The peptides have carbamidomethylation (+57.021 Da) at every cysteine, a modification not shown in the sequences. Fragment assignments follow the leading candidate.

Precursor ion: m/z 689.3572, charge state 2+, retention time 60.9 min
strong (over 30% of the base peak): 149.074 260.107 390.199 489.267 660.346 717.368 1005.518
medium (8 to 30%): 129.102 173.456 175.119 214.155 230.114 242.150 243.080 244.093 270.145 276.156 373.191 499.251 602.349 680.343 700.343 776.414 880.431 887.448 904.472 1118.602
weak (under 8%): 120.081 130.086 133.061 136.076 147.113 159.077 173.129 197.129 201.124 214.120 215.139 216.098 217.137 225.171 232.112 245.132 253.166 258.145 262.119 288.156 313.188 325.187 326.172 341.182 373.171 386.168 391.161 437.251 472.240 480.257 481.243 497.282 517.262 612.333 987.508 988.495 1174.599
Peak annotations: {"147.113": "y1 +K", "276.156": "y2 +E", "390.199": "y3 +N", "489.267": "y4 +V", "602.349": "y5 +I", "776.414": "y7 +SS", "904.472": "y8 +Q", "1005.518": "y9 +T", "1118.602": "y10 +I", "260.107": "b2 +MQ", "373.191": "b3 +I", "129.102": "y1-H2O", "130.086": "y1-NH3", "258.145": "y2-H2O", "373.171": "y3-NH3", "472.240": "y4-NH3", "887.448": "y8-NH3", "987.508": "y9-H2O", "243.080": "b2-NH3", "232.112": "a2", "680.343": "prec-H2O++", "173.129": "internal SI-CO", "197.129": "internal IT-H2O", "201.124": "internal SI", "214.120": "internal VN", "214.155": "internal QI-CO", "215.139": "internal IT", "216.098": "internal QS", "230.114": "internal TQ", "242.150": "internal QI", "244.093": "internal NE", "270.145": "internal SSI-H2O", "288.156": "internal SSI"}
Possible peptides:
#1 MQITQSSIVNEK: 0.99
PTMs: none
Precursor error: +2.1 ppm
Share of listed intensity explained: 62%
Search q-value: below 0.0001
Neutral mass: 1376.700 Da
Likely also present: RLFNADYPPQR (2+, m/z 688.86): y1 175.119, y4 497.282, y5 660.346, b6 717.368, b7 880.431

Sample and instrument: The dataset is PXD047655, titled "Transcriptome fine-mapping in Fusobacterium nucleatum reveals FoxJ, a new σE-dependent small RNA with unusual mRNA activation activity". Derived from Fusobacterium nucleatum subsp. nucleatum ATCC 23726. Conditions of this sample: strain: ATCC 23726; material: cells; genome: NZ_CP028109.1. Proteolysis: trypsin. Run on Orbitrap Fusion, fragmented with HCD.